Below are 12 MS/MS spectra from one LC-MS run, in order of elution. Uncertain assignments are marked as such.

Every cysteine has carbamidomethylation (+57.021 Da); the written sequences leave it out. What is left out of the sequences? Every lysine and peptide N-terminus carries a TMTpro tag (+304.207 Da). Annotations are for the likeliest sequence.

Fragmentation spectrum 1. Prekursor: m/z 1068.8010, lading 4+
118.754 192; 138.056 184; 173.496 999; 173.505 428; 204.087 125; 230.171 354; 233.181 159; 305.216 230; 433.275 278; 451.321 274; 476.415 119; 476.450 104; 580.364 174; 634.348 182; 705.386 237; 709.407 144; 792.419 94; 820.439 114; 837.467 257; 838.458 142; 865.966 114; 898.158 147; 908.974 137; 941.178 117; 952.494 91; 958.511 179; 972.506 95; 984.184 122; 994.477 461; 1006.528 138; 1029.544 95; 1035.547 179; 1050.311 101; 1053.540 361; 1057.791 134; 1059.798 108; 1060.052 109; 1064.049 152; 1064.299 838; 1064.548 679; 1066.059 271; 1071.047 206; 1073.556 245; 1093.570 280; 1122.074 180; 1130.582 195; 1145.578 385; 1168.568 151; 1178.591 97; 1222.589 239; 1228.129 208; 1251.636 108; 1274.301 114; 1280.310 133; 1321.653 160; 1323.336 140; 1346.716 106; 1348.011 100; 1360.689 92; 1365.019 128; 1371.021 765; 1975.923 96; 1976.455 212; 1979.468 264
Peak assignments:
451.321 → y1 +K
580.364 → y2 +E
709.407 → y3 +E
837.467 → y4 +Q
952.494 → y5 +D
1053.540 → y6 +T
1168.568 → y7 +D
908.974 → y10^2 +SKE
958.511 → y11^2 +V
1066.059 → y13^2 +TN
1130.582 → y14^2 +E
1346.716 → y15^2 +K
898.158 → y15^3
941.178 → y16^3 +E
984.184 → y17^3 +E
1280.310 → y26^3
433.275 → b1 +Q
634.348 → b3 +SN
705.386 → b4 +A
792.419 → b5 +S
994.477 → b7 +SD
1222.589 → b9 +VE
1321.653 → b10 +V
1006.528 → b13^2 +EEK
1071.047 → b14^2 +E
1178.591 → b16^2 +TN
1228.129 → b17^2 +V
1073.556 → b21^3
1145.578 → b23^3 +TD
1274.301 → b26^3 +QEE
820.439 → y4-NH3
1122.074 → y14-NH3^2
1064.049 → prec-H2O^4
1064.299 → prec-NH3^4
305.216 → cleaved tag
1064.548 → prec-NH3^4 13C
Potential peptides:
* QSNASSDVEVEEKETNVSKEDTDQEEK picked at isotope +1, 0.99

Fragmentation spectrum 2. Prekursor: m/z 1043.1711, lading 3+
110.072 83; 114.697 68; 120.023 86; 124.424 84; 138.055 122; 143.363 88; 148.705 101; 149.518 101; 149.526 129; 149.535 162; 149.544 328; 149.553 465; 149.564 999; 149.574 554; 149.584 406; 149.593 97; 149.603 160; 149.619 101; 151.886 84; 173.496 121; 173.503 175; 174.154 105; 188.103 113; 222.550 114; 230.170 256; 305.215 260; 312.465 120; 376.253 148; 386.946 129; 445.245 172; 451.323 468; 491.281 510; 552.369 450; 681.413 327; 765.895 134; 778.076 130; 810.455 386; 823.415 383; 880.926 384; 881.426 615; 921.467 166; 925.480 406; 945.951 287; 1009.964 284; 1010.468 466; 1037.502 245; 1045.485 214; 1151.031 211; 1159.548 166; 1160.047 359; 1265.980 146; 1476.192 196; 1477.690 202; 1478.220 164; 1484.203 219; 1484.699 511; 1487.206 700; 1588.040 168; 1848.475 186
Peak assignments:
451.323 → y1 +K
552.369 → y2 +T
681.413 → y3 +E
810.455 → y4 +E
925.480 → y5 +D
376.253 → b1 +A
491.281 → b2 +N[Deamidated]
445.245 → b6^2
765.895 → b12^2
823.415 → b13^2 +D
880.926 → b14^2 +D
1009.964 → b16^2 +EE
1045.485 → b17^2 +A
1159.548 → b19^2 +LD
1151.031 → b19-NH3^2
1037.502 → prec-NH3^3
305.215 → cleaved tag
881.426 → b14^2 13C
1010.468 → b16^2 13C
1160.047 → b19^2 13C
Potential peptides:
* AN[Deamidated]GNARPETVTNDDEEALDEETK, 0.98

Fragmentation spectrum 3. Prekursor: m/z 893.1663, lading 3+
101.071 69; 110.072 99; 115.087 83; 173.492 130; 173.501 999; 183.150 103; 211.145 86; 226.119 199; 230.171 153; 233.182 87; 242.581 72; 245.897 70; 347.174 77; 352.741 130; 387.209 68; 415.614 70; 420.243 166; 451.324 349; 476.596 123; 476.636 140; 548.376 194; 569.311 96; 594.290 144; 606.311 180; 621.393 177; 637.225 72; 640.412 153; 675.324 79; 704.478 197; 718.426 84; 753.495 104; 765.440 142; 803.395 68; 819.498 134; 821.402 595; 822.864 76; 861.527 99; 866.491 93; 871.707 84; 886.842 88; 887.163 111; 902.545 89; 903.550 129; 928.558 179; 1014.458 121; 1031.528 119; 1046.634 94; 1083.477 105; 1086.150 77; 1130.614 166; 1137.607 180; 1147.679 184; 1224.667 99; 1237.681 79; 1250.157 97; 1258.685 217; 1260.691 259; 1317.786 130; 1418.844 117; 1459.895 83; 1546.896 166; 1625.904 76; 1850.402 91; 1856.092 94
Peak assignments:
451.324 → y1 +K
548.376 → y2 +P
704.478 → y3 +R
352.741 → y3^2
819.498 → y4 +D
1046.634 → y6 +NI
1147.679 → y7 +T
1317.786 → y9 +AV
1418.844 → y10 +T
1546.896 → y11 +Q
1856.092 → y14 +PLV
928.558 → y14^2
420.243 → b1 +N[Deamidated]
606.311 → b3 +GE
821.402 → b5 +SQ
1031.528 → b7 +PL
1130.614 → b8 +V
1258.685 → b9 +Q
765.440 → y11-NH3^2
675.324 → b4-H2O
803.395 → b5-H2O
886.842 → prec-H2O^3
887.163 → prec-NH3^3
183.150 → internal-PL-CO
211.145 → internal-PL
226.119 → internal-QP
101.071 → immonium Q
Potential peptides:
* N[Deamidated]GESQPLVQTAVTNIDRPK picked at isotope +1, 0.90

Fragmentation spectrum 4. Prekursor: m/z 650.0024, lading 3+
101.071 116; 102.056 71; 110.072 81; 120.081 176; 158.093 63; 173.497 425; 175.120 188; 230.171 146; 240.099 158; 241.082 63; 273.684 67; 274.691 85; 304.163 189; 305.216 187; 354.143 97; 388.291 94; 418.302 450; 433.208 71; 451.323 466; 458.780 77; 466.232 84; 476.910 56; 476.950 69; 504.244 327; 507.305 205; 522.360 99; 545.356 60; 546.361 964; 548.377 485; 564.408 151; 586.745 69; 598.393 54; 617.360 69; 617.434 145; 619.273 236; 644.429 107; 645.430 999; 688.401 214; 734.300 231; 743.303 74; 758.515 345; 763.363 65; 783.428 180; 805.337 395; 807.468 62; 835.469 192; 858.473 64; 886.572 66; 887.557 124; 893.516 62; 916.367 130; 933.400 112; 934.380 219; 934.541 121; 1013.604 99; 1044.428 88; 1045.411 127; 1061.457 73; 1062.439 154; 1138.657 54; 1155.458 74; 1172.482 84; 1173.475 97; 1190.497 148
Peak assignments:
175.120 → y1 +R
304.163 → y2 +E
433.208 → y3 +E
504.244 → y4 +A
619.273 → y5 +D
734.300 → y6 +D
805.337 → y7 +A
934.380 → y8 +Q[Deamidated]
1062.439 → y9 +Q
1190.497 → y10 +Q
418.302 → b1 +I
546.361 → b2 +Q
645.430 → b3 +V
758.515 → b4 +L
886.572 → b5 +Q
158.093 → y1-NH3
916.367 → y8-H2O
1044.428 → y9-H2O
1045.411 → y9-NH3
1172.482 → y10-H2O
1173.475 → y10-NH3
586.745 → y10-H2O^2
617.434 → a3
101.071 → immonium Q
102.056 → immonium E
305.216 → cleaved tag
Potential peptides:
* IQVLQQQ[Deamidated]ADDAEER, 0.75
* IQVLQQ[Deamidated]QADDAEER, 0.15
* IQVLQ[Deamidated]QQADDAEER, 0.05
The doubt is over which residue is modified.

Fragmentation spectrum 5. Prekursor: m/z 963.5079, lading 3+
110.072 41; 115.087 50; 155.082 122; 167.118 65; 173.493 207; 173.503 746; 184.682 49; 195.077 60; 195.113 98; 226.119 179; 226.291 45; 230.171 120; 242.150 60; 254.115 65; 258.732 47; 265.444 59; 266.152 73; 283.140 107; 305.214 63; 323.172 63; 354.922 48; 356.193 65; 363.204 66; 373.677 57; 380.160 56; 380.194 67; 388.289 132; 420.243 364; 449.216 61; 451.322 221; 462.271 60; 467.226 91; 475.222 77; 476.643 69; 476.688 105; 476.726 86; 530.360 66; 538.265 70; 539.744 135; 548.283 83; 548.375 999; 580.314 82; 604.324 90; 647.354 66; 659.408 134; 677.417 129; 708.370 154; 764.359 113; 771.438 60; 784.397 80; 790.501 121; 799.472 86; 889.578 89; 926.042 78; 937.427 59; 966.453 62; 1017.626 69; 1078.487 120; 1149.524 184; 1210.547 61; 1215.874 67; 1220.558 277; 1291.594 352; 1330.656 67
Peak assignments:
451.322 → y1 +K
548.375 → y2 +P
677.417 → y3 +E
790.501 → y4 +L
889.578 → y5 +V
1017.626 → y6 +Q
420.243 → b1 +D
604.324 → b3 +PS
764.359 → b4 +C
1078.487 → b7 +GQE
1149.524 → b8 +A
1220.558 → b9 +A
1291.594 → b10 +A
659.408 → y3-H2O
155.082 → internal-GP
226.119 → internal-PQ
242.150 → internal-QL
283.140 → internal-GPQ
467.226 → internal-PSGPQ
580.314 → internal-PSGPQL
305.214 → cleaved tag
Potential peptides:
* DPSCGQEAAAPSGPQLQVLEPK picked at isotope +1, 0.95

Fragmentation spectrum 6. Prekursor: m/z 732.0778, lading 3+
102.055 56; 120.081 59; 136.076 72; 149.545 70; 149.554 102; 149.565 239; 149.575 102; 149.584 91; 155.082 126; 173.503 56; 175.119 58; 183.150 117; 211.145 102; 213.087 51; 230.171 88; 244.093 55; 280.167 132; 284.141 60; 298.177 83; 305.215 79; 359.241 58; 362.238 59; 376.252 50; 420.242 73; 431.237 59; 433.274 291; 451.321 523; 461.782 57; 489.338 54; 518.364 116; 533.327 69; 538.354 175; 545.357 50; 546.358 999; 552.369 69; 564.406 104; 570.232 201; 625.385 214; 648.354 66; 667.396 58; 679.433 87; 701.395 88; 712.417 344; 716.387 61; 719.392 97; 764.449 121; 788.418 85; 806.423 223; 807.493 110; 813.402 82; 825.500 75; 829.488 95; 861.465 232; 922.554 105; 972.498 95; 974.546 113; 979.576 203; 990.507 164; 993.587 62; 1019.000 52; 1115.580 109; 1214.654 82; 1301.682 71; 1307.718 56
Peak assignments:
451.321 → y1 +K
538.354 → y2 +S
625.385 → y3 +S
712.417 → y4 +S
825.500 → y5 +L
922.554 → y6 +P
461.782 → y6^2
979.576 → y7 +G
1307.718 → y10 +NDV
362.238 → b1 +G
433.274 → b2 +A
546.358 → b3 +I
829.488 → b5 +PW
1115.580 → b8 +GND
1214.654 → b9 +V
807.493 → y5-H2O
518.364 → a3
155.082 → internal-GP
183.150 → internal-IP-CO
211.145 → internal-IP
280.167 → internal-PLS-H2O
284.141 → internal-PW
298.177 → internal-PLS
570.232 → internal-PWGND
305.215 → cleaved tag
Potential peptides:
* GAIPWGNDVGPLSSSK picked at isotope +1, 0.99

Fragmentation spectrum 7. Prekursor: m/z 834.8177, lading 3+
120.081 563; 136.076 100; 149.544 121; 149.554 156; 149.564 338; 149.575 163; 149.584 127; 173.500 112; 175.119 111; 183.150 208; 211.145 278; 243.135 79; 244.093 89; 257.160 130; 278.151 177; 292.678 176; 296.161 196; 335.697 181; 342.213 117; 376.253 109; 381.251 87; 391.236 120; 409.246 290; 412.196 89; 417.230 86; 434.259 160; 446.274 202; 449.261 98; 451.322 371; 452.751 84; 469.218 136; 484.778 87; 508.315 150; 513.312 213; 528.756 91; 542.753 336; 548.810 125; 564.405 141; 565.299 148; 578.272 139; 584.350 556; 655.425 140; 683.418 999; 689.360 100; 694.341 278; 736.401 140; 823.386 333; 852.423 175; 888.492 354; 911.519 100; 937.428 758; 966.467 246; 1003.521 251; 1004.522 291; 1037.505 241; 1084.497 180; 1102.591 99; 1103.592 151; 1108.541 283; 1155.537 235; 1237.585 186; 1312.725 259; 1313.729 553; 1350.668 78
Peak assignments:
175.119 → y1 +R
888.492 → y10
1003.521 → y11 +N[Deamidated]
1102.591 → y12 +V
1312.725 → y14 +PL
376.253 → b1 +A
513.312 → b2 +H
257.160 → b2^2
584.350 → b3 +A
292.678 → b3^2
683.418 → b4 +V
342.213 → b4^2
655.425 → a4
278.151 → internal-PPT-H2O
296.161 → internal-PPT
409.246 → internal-PPTL
508.315 → internal-PPTLV
1004.522 → y11 13C
Potential peptides:
* AHAVPPTLVPLVN[Deamidated]GSAALGLSGR, 0.90

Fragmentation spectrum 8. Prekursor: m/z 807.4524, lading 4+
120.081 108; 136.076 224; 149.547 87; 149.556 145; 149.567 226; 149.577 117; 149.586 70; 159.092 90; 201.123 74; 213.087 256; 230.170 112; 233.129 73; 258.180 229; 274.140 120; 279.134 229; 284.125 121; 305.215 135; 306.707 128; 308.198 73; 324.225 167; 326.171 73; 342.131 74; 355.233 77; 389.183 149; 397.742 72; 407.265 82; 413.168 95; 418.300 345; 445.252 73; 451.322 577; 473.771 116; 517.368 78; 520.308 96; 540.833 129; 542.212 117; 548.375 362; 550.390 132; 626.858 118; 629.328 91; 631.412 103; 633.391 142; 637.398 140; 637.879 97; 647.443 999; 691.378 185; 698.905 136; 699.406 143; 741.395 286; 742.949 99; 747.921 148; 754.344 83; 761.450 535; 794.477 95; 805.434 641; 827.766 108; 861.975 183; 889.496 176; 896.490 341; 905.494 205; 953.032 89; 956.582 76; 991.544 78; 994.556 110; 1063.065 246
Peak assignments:
451.322 → y1 +K
550.390 → y2 +V
647.443 → y3 +P
324.225 → y3^2
540.833 → b4^2
626.858 → b6^2 +GN[Deamidated]
691.378 → b7^2 +E
747.921 → b8^2 +L
805.434 → b9^2 +D
861.975 → b10^2 +L
905.494 → b11^2 +S
1063.065 → b14^2 +LSD
896.490 → b11-H2O^2
953.032 → b12-H2O^2
326.171 → internal-EVP
305.215 → cleaved tag
Potential peptides:
* DKLDGN[Deamidated]ELDLSLSDLNEVPVK, 0.95

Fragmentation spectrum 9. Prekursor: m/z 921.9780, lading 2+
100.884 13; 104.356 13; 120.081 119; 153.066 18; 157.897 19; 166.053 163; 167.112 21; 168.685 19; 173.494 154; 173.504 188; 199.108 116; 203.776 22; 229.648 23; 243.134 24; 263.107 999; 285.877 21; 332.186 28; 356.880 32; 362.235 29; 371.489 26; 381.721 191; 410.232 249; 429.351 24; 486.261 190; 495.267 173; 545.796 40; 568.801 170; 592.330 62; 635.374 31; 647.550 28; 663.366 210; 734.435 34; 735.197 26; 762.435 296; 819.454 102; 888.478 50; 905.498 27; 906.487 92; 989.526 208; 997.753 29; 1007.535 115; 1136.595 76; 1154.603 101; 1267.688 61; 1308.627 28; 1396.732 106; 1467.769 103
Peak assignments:
166.053 → y1 +M[Oxidation]
263.107 → y2 +P
362.235 → b1 +G
592.330 → b3 +TE
663.366 → b4 +A
762.435 → b5 +V
819.454 → b6 +G
906.487 → b7 +S
1007.535 → b8 +T
1154.603 → b9 +F
1267.688 → b10 +L
1396.732 → b11 +E
1467.769 → b12 +A
199.108 → y2-CH4SO
888.478 → b7-H2O
989.526 → b8-H2O
1136.595 → b9-H2O
635.374 → a4
734.435 → a5
243.134 → internal-LE
120.081 → immonium F
Potential peptides:
* GTEAVGSTFLEAIPM[Oxidation], 0.95

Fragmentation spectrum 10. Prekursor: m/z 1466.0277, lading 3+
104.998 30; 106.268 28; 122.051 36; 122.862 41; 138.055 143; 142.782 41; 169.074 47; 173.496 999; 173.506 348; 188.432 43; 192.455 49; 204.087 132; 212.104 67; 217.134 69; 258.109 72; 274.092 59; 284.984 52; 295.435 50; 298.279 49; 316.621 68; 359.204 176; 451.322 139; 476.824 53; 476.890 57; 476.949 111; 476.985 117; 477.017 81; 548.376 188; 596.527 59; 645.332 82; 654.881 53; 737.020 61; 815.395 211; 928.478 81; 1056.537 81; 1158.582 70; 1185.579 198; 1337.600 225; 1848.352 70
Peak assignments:
359.204 → y3 +PSR
645.332 → y6 +GTQ
1337.600 → y14
1848.352 → y36^2
815.395 → b4
928.478 → b5 +I
1056.537 → b6 +Q
1185.579 → b7 +E
Potential peptides:
* MYTDIQEPMLNAAQEQFGGNPFATVGSSSTSGEGTQPSR picked at isotope +1, 0.55

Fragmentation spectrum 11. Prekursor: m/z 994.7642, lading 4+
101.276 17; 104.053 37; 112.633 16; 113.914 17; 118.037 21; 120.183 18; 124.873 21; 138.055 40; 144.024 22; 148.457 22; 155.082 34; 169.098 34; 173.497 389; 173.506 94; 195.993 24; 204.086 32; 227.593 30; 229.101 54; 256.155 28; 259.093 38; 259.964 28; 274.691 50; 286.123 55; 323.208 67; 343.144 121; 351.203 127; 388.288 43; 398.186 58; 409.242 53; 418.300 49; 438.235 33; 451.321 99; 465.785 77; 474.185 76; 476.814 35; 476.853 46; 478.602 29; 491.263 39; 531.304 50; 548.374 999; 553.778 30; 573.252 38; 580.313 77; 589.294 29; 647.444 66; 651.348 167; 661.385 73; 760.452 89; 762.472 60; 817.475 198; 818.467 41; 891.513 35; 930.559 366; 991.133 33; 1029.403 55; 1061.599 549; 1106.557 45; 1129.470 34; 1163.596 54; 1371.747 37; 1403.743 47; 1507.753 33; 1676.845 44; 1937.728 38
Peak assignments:
451.321 → y1 +K
548.374 → y2 +P
274.691 → y2^2
647.444 → y3 +V
762.472 → y4 +D
891.513 → y5 +E
1507.753 → y11
1163.596 → y21^2
418.300 → b1 +I
661.385 → b3 +QD
760.452 → b4 +V
817.475 → b5 +G
930.559 → b6 +L
1061.599 → b7 +M
1403.743 → b11
1106.557 → y20-NH3^2
155.082 → internal-PG
169.098 → internal-AP
229.101 → internal-MP
259.093 → internal-EE
286.123 → internal-PMG
343.144 → internal-PMGG
351.203 → internal-VPGP
438.235 → internal-PGPVS
104.053 → immonium M
Potential peptides:
* IQDVGLMPMGGM[Oxidation]VPGPVSAAAPASEAAEEEDVPK picked at isotope +1, 0.75
* IQDVGLMPMGGMVP[Oxidation]GPVSAAAPASEAAEEEDVPK picked at isotope +1, 0.10
The doubt is over which residue is modified.

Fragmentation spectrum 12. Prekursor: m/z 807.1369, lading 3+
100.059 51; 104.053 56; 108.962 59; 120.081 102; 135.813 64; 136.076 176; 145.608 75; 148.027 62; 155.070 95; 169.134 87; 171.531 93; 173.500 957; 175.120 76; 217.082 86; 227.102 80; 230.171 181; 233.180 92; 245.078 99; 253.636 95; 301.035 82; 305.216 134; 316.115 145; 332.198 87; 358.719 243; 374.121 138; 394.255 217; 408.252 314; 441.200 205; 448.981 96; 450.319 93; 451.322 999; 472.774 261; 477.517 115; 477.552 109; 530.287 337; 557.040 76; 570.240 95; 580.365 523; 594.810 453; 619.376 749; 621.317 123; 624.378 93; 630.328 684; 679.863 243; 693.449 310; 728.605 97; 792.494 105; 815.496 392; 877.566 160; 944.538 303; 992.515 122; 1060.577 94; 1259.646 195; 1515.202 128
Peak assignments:
451.322 → y1 +K
580.365 → y2 +E
693.449 → y3 +L
877.566 → y5 +AL
619.376 → b3 +SLN
815.496 → b5 +PV
944.538 → b6 +E
1259.646 → b9 +DEA
316.115 → internal-DEA
374.121 → internal-EDE
441.200 → internal-PVED
570.240 → internal-PVEDE
305.216 → cleaved tag
Potential peptides:
* SLNPVEDEAVIAALLEK, 0.99

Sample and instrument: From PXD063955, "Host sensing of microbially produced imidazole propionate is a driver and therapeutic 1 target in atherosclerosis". Derived from Mus musculus. Proteins were digested with trypsin. Note that the data were acquired on Orbitrap Fusion with HCD fragmentation.